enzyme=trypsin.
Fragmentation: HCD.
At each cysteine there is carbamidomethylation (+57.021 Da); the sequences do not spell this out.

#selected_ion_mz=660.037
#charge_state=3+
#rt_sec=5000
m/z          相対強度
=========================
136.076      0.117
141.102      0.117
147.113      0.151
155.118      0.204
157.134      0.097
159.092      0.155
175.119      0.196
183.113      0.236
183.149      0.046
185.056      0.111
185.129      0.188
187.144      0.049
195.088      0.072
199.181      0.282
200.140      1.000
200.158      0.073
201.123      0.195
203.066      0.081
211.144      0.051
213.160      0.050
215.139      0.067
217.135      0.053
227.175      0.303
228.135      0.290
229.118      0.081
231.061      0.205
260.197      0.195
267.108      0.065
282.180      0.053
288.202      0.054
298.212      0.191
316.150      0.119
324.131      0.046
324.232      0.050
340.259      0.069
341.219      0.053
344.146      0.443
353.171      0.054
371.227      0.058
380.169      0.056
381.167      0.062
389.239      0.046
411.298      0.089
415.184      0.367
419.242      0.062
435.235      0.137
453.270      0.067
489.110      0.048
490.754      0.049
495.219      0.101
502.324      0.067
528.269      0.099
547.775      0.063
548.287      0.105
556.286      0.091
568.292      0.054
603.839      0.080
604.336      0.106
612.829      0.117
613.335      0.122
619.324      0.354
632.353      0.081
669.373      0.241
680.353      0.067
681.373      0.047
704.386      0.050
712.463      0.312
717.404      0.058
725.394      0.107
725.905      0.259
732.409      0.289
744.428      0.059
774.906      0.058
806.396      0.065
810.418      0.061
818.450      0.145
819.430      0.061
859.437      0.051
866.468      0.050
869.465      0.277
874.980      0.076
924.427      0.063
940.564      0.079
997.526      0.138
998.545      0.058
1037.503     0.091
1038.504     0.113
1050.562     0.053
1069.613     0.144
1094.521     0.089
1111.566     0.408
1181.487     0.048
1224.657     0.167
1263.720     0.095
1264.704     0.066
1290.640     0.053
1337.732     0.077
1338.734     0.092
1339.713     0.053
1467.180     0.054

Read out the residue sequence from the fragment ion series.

The uncharged mass of the precursor at m/z 660.037 (3+) is 1977.089 Da.

y ions read from the C-terminal end; the starting point is water plus a proton (19.018):
y1 175.119: +156.101 = R
y2 288.202: +113.083 = L/I
y3 419.242: +131.040 = M
y4 548.287: +129.045 = E
y5 619.324: +71.037 = A
y6 732.409: +113.085 = L/I
y7 869.465: +137.056 = H
y8 997.526: +128.061 = Q
y9 1111.566: +114.040 = N
y10 1224.657: +113.091 = L/I
y11 1337.732: +113.075 = L/I
Whole peptide (MH+) minus the last y ion: 640.36 = a gap that this step does not resolve

The b ladder begins at 1.007 (a proton) and is read from the N-terminus:
b2 231.061: +230.054 = maybe D + D
b3 344.146: +113.085 = L/I
b4 415.184: +71.038 = A
b5 528.269: +113.085 = L/I

From b 528.269, y 1337.732 and the neutral mass: 113.10 = L/I

These singly charged ions give only part of the sequence: [gap 230.054]LALLLLNQHLAEMLR. L is written for L/I.

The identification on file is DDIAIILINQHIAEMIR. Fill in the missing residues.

230.054 Da is DD, whose residues add up to 230.054.
Its calculated mass is 1977.072 Da, and the precursor gives 1977.089.

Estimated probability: 0.90
Peaks accounted for: 175.119 y1; 203.066 a2; 231.061 b2; 288.202 y2; 298.212 int. IAI; 316.150 a3; 340.259 int. IIL; 341.219 int. LIN; 344.146 b3; 380.169 int. NQH; 411.298 int. IAII; 415.184 b4; 419.242 y3; 435.235 y7++; 490.754 y8-NH3++; 528.269 b5; 547.775 y9-NH3++; 548.287 y4; 556.286 y9++; 612.829 y10++; 613.335 y10++ isotope; 619.324 y5; 669.373 y11++; 717.404 y12-NH3++; 725.905 y12++; 732.409 y6; 869.465 y7; 997.526 y8; 1111.566 y9; 1224.657 y10; 1337.732 y11; 1338.734 y11 isotope